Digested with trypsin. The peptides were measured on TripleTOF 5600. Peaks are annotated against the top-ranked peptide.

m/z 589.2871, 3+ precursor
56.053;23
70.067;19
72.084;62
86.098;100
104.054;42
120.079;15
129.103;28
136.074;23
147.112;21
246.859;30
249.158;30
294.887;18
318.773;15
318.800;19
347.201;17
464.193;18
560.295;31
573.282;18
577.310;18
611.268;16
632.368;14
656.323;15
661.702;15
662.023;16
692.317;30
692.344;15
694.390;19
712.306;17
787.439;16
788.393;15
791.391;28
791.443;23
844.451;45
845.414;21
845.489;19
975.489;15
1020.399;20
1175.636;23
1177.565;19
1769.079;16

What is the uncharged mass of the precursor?
1764.839 Da, the result of (m/z minus 1.00728) times 3.

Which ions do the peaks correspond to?
147.11 y1, 347.20 y3, 560.30 y5, 787.44 y7, 844.45 y8, 975.49 y9, 577.31 b5, 692.32 b6, 791.39 b7, 129.10 y1-H2O, 72.08 imm(V), 86.10 imm(L/I), 104.05 imm(M), 120.08 imm(F)

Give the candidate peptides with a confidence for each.
* TKEFADVMGNLNVAEK	almost certain, 99%

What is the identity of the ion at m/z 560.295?
The signal at m/z 560.295 corresponds to y5, namely the last 5 residues (NVAEK), charge 1+.

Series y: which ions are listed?
y1, y3, y5, y7, y8 and y9.